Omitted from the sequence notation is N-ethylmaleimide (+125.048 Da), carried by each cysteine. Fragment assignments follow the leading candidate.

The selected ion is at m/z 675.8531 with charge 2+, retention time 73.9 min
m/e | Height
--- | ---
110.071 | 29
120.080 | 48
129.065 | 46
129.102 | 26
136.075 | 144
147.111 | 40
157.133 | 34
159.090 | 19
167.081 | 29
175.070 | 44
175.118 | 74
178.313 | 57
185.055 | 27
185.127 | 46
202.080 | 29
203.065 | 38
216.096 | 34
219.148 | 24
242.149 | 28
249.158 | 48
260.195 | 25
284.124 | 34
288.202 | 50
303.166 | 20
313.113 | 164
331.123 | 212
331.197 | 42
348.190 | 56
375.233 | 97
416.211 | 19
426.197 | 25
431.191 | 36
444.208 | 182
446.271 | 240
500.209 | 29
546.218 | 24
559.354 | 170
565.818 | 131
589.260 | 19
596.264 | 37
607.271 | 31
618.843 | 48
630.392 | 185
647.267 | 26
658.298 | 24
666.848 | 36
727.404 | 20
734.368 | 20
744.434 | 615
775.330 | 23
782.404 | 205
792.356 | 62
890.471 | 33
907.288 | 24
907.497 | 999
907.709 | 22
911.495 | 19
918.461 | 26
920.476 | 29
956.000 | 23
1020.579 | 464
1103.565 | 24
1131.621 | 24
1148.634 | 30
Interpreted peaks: 175.12 y1+ +R, 288.20 y2+ +L, 375.23 y3+ +S, 446.27 y4+ +A, 559.35 y5+ +I, 630.39 y6+ +A, 744.43 y7+ +N, 907.50 y8+ +Y, 1020.58 y9+ +L, 1148.63 y10+ +Q, 203.07 b2+ +DS, 331.12 b3+ +Q, 444.21 b4+ +L, 607.27 b5+ +Y, 792.36 b7+ +NA, 727.40 y7-NH3+, 890.47 y8-NH3+, 1131.62 y10-NH3+, 565.82 y10-H2O++, 185.06 b2-H2O+, 313.11 b3-H2O+, 426.20 b4-H2O+, 589.26 b5-H2O+, 775.33 b7-NH3+, 175.07 a2+, 416.21 a4+, 666.85 precursor-H2O++, 157.13 int AI-CO, 185.13 int AI, 216.10 int SQ, 242.15 int QL, 136.08 imm(Y)
Hits:
  DSQLYNAIASLR (99%)
Mods: none | Molecular formula: C58H95N17O20 | Cleavages seen: 10 of 11 | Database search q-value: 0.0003 | Measured neutral mass: 1349.692 Da

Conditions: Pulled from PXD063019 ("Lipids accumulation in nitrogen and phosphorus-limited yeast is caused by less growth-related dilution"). The study covers Yarrowia lipolytica and Rhodotorula toruloides. The sample: strain: IFO0880; material: cells; method: label-free data-dependent acquisition, Orbitrap Fusion Lumos. Digestion protease: trypsin. Dissociation method: HCD.